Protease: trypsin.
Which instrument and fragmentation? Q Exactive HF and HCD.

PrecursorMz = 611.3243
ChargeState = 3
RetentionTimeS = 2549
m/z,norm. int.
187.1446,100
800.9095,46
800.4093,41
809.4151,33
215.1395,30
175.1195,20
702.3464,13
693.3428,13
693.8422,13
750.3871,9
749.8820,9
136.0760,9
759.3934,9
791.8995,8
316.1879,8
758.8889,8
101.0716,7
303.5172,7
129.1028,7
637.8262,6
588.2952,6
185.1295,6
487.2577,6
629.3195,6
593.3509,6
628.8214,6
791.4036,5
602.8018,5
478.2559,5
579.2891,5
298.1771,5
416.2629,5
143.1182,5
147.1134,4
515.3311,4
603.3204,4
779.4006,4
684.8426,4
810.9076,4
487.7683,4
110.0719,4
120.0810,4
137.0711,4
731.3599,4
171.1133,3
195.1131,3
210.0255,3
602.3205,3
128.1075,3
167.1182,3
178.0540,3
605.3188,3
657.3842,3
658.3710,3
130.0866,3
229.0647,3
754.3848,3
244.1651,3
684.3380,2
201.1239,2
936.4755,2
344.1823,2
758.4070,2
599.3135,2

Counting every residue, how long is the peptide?
Number of residues: 15.

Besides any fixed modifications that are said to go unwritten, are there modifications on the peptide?
No reportable modification.

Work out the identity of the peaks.
175.1195,y1+ +R
244.1651,y3++ +RR
588.2952,y9++
637.8262,y10++ +V
702.3464,y11++ +E
758.8889,y12++ +L
809.4151,y13++ +T
215.1395,b2+ +TI
316.1879,b3+ +T
657.3842,b6+ +LEV
478.2559,y7-H2O++
579.2891,y9-H2O++
628.8214,y10-H2O++
629.3195,y10-NH3++
693.3428,y11-H2O++
693.8422,y11-NH3++
749.8820,y12-H2O++
800.4093,y13-H2O++
800.9095,y13-NH3++
298.1771,b3-H2O+
187.1446,a2+
605.3188,prec-H2O+++
344.1823,internal TLE
750.3871,y12-H2O++ isotope
759.3934,y12++ isotope

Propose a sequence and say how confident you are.
#1 TITLEVSDEELDRRR 99%

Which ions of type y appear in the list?
y1, y3, y9, y10, y11, y12 and y13.

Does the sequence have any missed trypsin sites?
2 left uncut: after R13 and R14.

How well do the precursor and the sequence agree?
The expected m/z is 611.3218, making the error +4.1 ppm.